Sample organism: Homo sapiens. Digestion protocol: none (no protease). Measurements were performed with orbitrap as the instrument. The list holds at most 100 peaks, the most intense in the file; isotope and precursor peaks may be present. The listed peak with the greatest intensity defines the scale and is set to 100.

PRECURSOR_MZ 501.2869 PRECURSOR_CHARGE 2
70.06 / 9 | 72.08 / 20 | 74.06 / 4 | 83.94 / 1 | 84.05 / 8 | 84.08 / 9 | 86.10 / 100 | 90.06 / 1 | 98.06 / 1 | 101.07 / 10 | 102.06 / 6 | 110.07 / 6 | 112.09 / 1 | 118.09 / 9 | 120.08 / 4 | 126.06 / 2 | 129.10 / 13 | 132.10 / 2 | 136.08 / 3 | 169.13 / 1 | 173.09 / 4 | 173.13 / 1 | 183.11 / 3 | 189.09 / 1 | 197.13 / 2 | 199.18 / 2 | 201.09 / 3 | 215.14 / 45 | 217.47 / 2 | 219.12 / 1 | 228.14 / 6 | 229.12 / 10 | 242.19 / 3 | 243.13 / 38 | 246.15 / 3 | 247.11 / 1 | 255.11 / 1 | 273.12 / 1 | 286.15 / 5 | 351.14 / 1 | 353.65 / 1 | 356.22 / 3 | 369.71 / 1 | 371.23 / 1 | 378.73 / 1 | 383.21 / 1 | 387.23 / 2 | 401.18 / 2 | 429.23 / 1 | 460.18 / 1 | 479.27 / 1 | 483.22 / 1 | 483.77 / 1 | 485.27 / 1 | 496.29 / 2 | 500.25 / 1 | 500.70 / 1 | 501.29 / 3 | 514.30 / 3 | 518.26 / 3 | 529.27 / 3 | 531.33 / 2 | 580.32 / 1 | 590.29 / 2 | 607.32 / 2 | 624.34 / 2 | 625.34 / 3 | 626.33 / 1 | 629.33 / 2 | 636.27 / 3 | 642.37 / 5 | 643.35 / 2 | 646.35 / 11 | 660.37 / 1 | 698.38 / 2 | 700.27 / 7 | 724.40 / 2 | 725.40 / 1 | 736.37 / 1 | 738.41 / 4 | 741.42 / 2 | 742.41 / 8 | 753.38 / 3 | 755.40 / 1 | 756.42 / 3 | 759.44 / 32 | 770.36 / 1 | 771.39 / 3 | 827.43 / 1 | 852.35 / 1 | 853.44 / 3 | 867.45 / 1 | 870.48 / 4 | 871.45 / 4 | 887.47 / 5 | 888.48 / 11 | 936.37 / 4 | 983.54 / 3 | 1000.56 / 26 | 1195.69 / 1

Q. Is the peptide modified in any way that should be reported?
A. Nope.

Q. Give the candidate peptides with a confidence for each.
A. IELKNGTQV
Reliability: 99%

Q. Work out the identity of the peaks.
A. y1 = 118.09, y2 = 246.15, y5 = 518.26, y6 = 646.35, y7 = 759.44, y8 = 888.48, b2 = 243.13, b3 = 356.22, y2-H2O = 228.14, y2-NH3 = 229.12, y7-H2O = 741.42, y7-NH3 = 742.41, y8-H2O = 870.48, y8-NH3 = 871.45, b7-H2O = 738.41, b7-H2O++ = 369.71, a2 = 215.14, precursor++ = 501.29, int(LK) = 242.19, int(NGT-H2O) = 255.11, int(NGT) = 273.12, int(ELK) = 371.23, int(NGTQ) = 401.18, immonium V = 72.08, immonium T = 74.06, immonium E-H2O = 84.05, immonium K-NH3 = 84.08, immonium L/I = 86.10, immonium Q = 101.07, immonium E = 102.06

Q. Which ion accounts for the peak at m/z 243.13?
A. At m/z 243.13 the ion is b2, which denotes the first 2 residues (IE), charge 1+.

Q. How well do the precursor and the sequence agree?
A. m/z (calc) = 501.2849; error = +3.9 ppm.

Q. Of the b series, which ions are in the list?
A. b2 and b3.